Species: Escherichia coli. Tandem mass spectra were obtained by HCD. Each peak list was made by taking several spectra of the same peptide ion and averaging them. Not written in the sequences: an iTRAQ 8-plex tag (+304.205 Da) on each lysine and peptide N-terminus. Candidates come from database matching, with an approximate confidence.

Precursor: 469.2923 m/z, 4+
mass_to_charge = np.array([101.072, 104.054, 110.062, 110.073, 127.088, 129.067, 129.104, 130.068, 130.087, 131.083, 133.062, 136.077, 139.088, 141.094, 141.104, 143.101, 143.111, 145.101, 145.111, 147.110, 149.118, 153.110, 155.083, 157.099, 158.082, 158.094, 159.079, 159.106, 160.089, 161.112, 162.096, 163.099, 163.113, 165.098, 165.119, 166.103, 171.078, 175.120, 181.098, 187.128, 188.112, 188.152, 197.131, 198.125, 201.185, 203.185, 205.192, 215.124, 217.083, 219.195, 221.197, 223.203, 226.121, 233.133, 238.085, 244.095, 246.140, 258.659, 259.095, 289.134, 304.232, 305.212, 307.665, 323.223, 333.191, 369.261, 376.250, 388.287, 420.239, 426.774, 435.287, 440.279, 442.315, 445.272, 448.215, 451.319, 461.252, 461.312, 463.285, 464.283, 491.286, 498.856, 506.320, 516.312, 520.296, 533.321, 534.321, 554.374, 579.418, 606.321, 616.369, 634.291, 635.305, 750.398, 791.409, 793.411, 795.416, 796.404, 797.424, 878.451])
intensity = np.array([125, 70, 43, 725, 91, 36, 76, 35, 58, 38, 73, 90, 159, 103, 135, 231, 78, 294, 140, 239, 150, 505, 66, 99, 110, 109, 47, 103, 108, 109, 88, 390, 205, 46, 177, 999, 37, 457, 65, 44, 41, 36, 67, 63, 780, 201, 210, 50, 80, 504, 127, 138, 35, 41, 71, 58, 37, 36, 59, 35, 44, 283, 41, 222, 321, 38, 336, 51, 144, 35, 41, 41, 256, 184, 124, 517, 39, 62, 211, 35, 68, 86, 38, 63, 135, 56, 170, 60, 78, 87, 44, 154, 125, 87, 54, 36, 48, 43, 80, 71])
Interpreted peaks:
m/z 451.319: y1
m/z 376.250: b1
m/z 305.212: whole tag
m/z 442.315: y2++
m/z 463.285: b2
m/z 445.272: b2-H2O
m/z 534.321: b3
m/z 101.072: imm Q
m/z 750.398: b5
m/z 498.856: y3++
m/z 878.451: b6
m/z 516.312: b3-H2O
m/z 554.374: y4-NH3++
m/z 435.287: a2
m/z 506.320: a3
m/z 464.283: b2 13C
Best hit: ASATDQLKK (prob. 99%)
Mods: only the fixed ones; Elemental formula: C61[13C]21H144N21[15N]3O24; Calculated monoisotopic mass: 1873.1401 Da; Intensity explained: 18%; Backbone bonds with an ion: 7 of 8; From protein: ATP synthase subunit b (atpF, P0ABA0); Protein's organism: Escherichia coli; Residues the ladder does not order: T4-D5